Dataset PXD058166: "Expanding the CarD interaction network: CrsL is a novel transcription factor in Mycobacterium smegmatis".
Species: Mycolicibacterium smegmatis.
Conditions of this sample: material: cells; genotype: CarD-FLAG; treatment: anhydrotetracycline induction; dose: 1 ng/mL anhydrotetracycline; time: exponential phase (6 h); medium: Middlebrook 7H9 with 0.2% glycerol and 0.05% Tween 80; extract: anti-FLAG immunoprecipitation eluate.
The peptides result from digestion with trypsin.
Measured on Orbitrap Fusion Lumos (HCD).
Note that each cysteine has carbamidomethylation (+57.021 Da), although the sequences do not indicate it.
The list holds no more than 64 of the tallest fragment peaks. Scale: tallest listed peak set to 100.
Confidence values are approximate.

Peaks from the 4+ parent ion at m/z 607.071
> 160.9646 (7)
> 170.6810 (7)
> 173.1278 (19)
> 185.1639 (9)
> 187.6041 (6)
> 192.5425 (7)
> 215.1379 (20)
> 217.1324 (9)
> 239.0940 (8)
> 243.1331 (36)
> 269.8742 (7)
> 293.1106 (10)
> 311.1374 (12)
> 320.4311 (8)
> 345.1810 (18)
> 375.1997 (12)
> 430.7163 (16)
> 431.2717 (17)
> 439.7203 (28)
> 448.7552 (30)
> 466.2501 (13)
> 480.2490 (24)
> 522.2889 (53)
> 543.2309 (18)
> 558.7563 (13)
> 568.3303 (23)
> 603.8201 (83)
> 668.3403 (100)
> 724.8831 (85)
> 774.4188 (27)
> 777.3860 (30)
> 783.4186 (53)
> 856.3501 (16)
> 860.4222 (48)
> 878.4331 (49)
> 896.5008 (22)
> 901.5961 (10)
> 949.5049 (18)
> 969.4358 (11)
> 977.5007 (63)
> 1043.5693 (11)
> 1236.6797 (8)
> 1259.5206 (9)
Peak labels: 431.2717 (y4), 568.3303 (y5 +H), 783.4186 (y7 +NT), 896.5008 (y8 +I), 448.7552 (y8++), 1043.5693 (y9 +F), 522.2889 (y9++), 603.8201 (y10++ +Y), 668.3403 (y11++ +E), 724.8831 (y12++ +L), 774.4188 (y13++ +V), 777.3860 (b7), 878.4331 (b8 +T), 439.7203 (b8++), 977.5007 (b9 +V), 860.4222 (b8-H2O), 430.7163 (b8-H2O++), 480.2490 (b9-H2O++), 949.5049 (a9), 215.1379 (int. LT), 243.1331 (int. LE), 293.1106 (int. EY), 311.1374 (int. YF), 375.1997 (int. FIN)
First choice: SSFREGLTVLEYFINTHGARK, probability 99%
Modified residues: none
Formula: C109H169N31O32
Calculated mass: 2424.2550 Da
Matched intensity: 81%
Cleavages seen: 10 of 20
Protein match: DNA-directed RNA polymerase subunit beta' (rpoC, A0QS66)
Residues: 837-857
Species: Mycolicibacterium smegmatis
Observed mass: 2424.255 Da
Residues the ladder does not order: S1-L7, N15-T16, G18-K21